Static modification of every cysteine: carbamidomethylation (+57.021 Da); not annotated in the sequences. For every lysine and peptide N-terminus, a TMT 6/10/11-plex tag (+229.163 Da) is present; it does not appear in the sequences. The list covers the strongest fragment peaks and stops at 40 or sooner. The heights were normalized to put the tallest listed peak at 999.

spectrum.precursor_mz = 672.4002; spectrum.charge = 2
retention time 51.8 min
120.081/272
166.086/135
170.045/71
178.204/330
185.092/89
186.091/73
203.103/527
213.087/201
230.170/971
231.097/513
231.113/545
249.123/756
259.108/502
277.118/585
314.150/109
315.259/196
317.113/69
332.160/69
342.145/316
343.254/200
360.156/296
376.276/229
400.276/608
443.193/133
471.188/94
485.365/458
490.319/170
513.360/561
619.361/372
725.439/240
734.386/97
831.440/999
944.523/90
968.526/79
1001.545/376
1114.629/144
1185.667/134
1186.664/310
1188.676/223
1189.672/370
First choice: LGLPDENK, 99%
Mods: only the fixed ones
Monoisotopic mass: 1342.7862 Da
Bond coverage: 7 of 7
Measured neutral mass: 1342.786 Da
Order not shown by the fragments: none
Peak annotations:
120.081/272 <?>
166.086/135 <?>
170.045/71 <?>
178.204/330 <?>
185.092/89 <?>
186.091/73 <?>
203.103/527 <?>
213.087/201 <?>
230.170/971 <intact tag>
231.097/513 <?>
231.113/545 <?>
249.123/756 <?>
259.108/502 <?>
277.118/585 <?>
314.150/109 <?>
315.259/196 <a1>
317.113/69 <?>
332.160/69 <?>
342.145/316 <?>
343.254/200 <b1>
360.156/296 <?>
376.276/229 <y1>
400.276/608 <b2>
443.193/133 <?>
471.188/94 <?>
485.365/458 <a3>
490.319/170 <y2>
513.360/561 <b3>
619.361/372 <y3>
725.439/240 <b5>
734.386/97 <y4>
831.440/999 <y5>
944.523/90 <y6>
968.526/79 <b7>
1001.545/376 <y7>
1114.629/144 <?>
1185.667/134 <?>
1186.664/310 <?>
1188.676/223 <?>
1189.672/370 <?>

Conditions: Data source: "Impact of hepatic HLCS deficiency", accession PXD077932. This sample is of Mus musculus origin. Recorded for this sample: run type: fraction series; material: liver; genotype: Hlcs floxed; time: 24 h fasted; tmt mix: eGFP-injected control and iCre-injected Hlcs liver knockout; fraction: 5. The peptides come from proteins digested with trypsin. The mass spectrometer used was Orbitrap Fusion Lumos, with HCD as the fragmentation method.